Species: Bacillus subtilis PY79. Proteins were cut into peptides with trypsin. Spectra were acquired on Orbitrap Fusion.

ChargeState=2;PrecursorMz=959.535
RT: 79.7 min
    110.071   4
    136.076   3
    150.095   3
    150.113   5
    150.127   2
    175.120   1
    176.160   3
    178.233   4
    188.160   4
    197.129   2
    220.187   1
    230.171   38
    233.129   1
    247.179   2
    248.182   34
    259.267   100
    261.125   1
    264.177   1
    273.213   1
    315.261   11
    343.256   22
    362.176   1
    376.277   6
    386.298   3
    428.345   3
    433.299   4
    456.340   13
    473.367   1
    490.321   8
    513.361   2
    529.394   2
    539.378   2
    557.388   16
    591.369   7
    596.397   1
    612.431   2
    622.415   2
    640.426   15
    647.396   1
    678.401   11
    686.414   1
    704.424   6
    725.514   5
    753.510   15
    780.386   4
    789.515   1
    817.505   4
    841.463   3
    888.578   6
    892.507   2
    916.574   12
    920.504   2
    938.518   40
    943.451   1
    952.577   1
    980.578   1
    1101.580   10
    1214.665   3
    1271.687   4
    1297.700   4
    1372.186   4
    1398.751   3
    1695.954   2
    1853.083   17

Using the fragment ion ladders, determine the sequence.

Precursor neutral mass is 1917.055 Da (m/z 959.535, charge state 2+).

The y ions, taken from the C-terminus, build up from water plus a proton (19.018):
y1 376.277: +357.259 = K(+229.16)
y2 433.299: +57.022 = G
y3 490.321: +57.022 = G
y4 591.369: +101.048 = T
y5 678.401: +87.032 = S
y6 841.463: +163.062 = Y
y7 938.518: +97.055 = P
y8 1101.580: +163.062 = Y
y9 1214.665: +113.085 = L/I
Difference between MH+ and the last y ion: 703.40 = residues not identified by this step

We read the b series from the N-terminus, starting from a proton (1.007):
b1 343.256: +342.249 = L/I with the terminal +229.16
b2 456.340: +113.084 = L/I
b3 557.388: +101.048 = T
b4 704.424: +147.036 = M(+15.99)
b5 817.505: +113.081 = L/I
b6 980.578: +163.073 = Y

The peptide matched here is (+229.16)-LLTM(+15.99)LYPYSTGGK(+229.16); its mass is calculated as 1917.069 Da. The masses do not tell L from I, so that choice is not read from the ladders.

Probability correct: 0.90
Fragment ions:
y7: 938.518
intact tag: 230.171
b1: 343.256
b3: 557.388
b5-CH4SO: 753.510
b4-CH4SO: 640.426
b2: 456.340
b6-CH4SO: 916.574
y5: 678.401
a1: 315.261
y8: 1101.580
y3: 490.321
y4: 591.369
y1: 376.277
b4: 704.424
b5: 817.505
y10-CH4SO: 1297.700
y2: 433.299
imm. Y: 136.076
y6: 841.463
y9: 1214.665
y11-CH4SO: 1398.751
a2: 428.345
a3: 529.394
y7-H2O: 920.504
b3-H2O: 539.378
a5: 789.515
int(LTM(+15.99)): 362.176
a6: 952.577
b4-H2O: 686.414
b6: 980.578